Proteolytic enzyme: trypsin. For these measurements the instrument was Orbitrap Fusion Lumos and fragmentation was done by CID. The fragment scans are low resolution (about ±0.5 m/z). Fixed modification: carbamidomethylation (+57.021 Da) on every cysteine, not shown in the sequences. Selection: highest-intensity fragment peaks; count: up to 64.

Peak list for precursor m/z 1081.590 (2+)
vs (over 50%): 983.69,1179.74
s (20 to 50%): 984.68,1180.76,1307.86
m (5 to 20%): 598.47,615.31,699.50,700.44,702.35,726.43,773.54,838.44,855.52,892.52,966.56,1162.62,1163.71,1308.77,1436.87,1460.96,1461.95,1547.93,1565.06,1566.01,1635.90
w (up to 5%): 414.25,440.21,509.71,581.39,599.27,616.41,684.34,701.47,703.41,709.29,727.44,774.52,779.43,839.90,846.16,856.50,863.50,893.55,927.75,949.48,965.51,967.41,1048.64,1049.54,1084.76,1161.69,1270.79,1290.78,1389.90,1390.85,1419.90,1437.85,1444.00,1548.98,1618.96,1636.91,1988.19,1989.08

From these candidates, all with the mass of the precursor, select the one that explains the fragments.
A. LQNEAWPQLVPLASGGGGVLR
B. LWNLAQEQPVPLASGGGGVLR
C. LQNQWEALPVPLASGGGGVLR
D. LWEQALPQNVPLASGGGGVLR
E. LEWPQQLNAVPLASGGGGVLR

B (LWNLAQEQPVPLASGGGGVLR). Ion matches (b and y): 12 for A, 17 for B, 10 for C, 12 for D and 10 for E.

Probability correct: 99%
Labelled peaks: {"615.31": "y7", "702.35": "y8 +S", "773.54": "y9 +A", "983.69": "y11 +PL", "1307.86": "y14 +QPV", "1436.87": "y15 +E", "1565.06": "y16 +Q", "1635.90": "y17 +A", "414.25": "b3 +LWN", "726.43": "b6 +LAQ", "855.52": "b7 +E", "1389.90": "b12", "1460.96": "b13 +A", "1547.93": "b14 +S", "1988.19": "b20", "1290.78": "y14-NH3", "1419.90": "y15-NH3", "1618.96": "y17-NH3", "581.39": "b5-NH3", "838.44": "b7-NH3", "966.56": "b8-NH3", "1162.62": "b10-NH3", "1444.00": "b13-NH3", "1179.74": "y13 or b10", "616.41": "y7 isotope", "703.41": "y8 isotope", "727.44": "b6 isotope", "774.52": "y9 isotope", "856.50": "b7 isotope", "967.41": "b8-NH3 isotope", "984.68": "y11 isotope", "1163.71": "b10-NH3 isotope", "1308.77": "y14 isotope", "1390.85": "b12 isotope", "1437.85": "y15 isotope", "1548.98": "b14 isotope", "1566.01": "y16 isotope", "1636.91": "y17 isotope"}